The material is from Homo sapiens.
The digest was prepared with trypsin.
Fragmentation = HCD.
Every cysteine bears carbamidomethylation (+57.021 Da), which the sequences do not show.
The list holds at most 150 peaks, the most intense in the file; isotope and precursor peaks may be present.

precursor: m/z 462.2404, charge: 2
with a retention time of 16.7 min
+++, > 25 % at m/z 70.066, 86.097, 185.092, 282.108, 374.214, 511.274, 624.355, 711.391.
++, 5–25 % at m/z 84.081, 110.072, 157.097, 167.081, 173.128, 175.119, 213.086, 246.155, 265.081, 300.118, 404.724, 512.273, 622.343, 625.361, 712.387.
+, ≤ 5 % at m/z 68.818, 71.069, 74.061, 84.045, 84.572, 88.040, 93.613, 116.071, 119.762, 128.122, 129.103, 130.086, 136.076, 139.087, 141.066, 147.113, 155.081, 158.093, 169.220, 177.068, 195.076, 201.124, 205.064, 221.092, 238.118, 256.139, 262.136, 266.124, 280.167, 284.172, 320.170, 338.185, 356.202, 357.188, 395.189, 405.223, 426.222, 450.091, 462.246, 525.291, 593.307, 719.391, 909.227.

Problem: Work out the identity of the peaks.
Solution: {"70.066": "imm(P)", "511.274": "y4", "185.092": "a2", "282.108": "b3-H2O", "711.391": "y6", "374.214": "y3", "86.097": "imm(L/I)", "624.355": "y5", "300.118": "b3", "175.119": "y1", "110.072": "imm(H)", "246.155": "y2", "213.086": "b2", "512.273": "y4 isotope", "173.128": "int SI-CO", "625.361": "y5 isotope", "404.724": "y7++", "88.040": "a1", "195.076": "b2-H2O", "158.093": "y1-NH3", "356.202": "y6++", "405.223": "y7++ isotope", "266.124": "int HQ", "71.069": "imm(P) isotope", "320.170": "int SIH-H2O", "395.189": "b4-H2O", "357.188": "y3-NH3", "256.139": "y4++", "338.185": "int SIH", "84.045": "imm(Q-NH3)", "201.124": "int SI"}

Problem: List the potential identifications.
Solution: DPSIHQAR
Confidence: very strong

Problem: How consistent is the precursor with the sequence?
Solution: The calculated m/z equals 462.2383; accordingly, the error equals +4.5 ppm.

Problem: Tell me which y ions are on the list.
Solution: y1, y2, y3, y4, y5, y6 and y7.

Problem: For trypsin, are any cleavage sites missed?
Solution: No missed sites.